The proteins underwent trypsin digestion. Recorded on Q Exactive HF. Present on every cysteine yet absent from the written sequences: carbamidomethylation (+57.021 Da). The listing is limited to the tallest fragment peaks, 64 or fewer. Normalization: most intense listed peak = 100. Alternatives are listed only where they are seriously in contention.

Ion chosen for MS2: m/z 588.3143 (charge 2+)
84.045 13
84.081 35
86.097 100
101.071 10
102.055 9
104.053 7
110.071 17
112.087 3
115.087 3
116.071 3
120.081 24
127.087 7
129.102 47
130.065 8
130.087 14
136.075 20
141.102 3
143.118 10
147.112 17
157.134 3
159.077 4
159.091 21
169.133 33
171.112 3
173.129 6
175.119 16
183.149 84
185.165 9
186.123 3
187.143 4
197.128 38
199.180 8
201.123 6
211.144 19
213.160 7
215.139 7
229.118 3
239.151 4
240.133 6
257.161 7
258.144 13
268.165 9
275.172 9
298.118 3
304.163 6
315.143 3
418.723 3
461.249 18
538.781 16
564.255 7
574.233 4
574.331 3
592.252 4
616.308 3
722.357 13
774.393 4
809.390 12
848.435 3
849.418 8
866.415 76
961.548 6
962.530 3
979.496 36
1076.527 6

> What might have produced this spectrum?
VPIGSGGFWQK
Conf.: near certain, 99%

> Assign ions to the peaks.
84.045: Imm-Q-NH3; 84.081: Imm-K-NH3; 86.097: Imm-L/I; 101.071: Imm-Q; 120.081: Imm-F; 129.102: y_1-H2O; 130.087: y_1-NH3; 143.118: int. IG-CO; 147.112: y_1; 159.091: Imm-W; 169.133: a_2; 171.112: int. IG; 183.149: int. PI-CO; 197.128: b_2; 211.144: int. PI; 257.161: y_2-H2O; 258.144: y_2-NH3; 268.165: int. PIG; 275.172: y_2; 315.143: int. WQ; 461.249: y_3; 538.781: y_10++; 722.357: y_6; 809.390: y_7; 866.415: y_8; 979.496: y_9

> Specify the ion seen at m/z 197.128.
You are looking at b_2 at m/z 197.128, which corresponds to the first 2 residues (VP), charge 1+.

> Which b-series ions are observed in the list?
b2.

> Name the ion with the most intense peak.
At m/z 86.097: Imm-L/I, corresponding to the immonium ion of leucine or isoleucine.

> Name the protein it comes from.
GH16 domain-containing protein (DPMN_188878, A0A9D4DRI8), residues 375 to 385.